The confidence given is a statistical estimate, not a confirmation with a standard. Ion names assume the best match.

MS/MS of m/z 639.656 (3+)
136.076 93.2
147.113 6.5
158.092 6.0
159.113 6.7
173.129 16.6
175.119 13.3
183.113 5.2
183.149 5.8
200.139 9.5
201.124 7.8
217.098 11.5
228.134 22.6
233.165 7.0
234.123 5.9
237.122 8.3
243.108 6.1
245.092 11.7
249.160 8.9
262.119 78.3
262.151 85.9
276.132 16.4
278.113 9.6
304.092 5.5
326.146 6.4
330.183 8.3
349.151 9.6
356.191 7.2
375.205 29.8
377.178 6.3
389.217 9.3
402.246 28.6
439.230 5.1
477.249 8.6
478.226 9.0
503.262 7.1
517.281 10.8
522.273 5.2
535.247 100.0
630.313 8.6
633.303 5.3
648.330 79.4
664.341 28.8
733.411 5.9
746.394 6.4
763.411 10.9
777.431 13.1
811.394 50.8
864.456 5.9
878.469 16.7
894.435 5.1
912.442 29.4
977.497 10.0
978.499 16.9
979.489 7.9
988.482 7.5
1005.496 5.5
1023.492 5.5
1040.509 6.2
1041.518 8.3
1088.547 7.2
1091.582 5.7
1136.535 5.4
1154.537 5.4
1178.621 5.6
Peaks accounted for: 535.247: y5, 136.076: imm(Y), 262.151: y2, 648.330: y6, 262.119: b2, 811.394: y7, 375.205: b3, 912.442: y8, 228.134: internal-NI, 276.132: internal-FQ, 175.119: y1, 245.092: b2-NH3, 763.411: b6, 200.139: internal-NI-CO, 389.217: internal-IFQ, 478.226: y4, 988.482: b8-NH3, 356.191: internal-QLN, 1088.547: b9-H2O, 503.262: internal-NIFQ, 746.394: b6-NH3, 377.178: y3, 1040.509: y9, 243.108: internal-NQ, 158.092: y1-NH3, 234.123: a2, 1154.537: y10, 1136.535: y10-H2O, 633.303: b5-NH3, 522.273: b4, 894.435: y8-H2O
Peptide call: FNIFQLNQTYLGTDSR - confident
Modified residues: none; Formula: C86H129N23O27; Residues whose order the peaks leave open: F1-N2, Q5-L6

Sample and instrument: organism=Maribacter sp. MAR_2009_72. Sample details: strain: MAR_2009_72 (DSM 29384); material: cells; medium: HaHa_100V with 0.3 g/L casamino acids; treatment: galactose; dose: 2 g/L; time: harvest at OD600 0.25. The protease used was trypsin. Acquired on Q Exactive HF with HCD.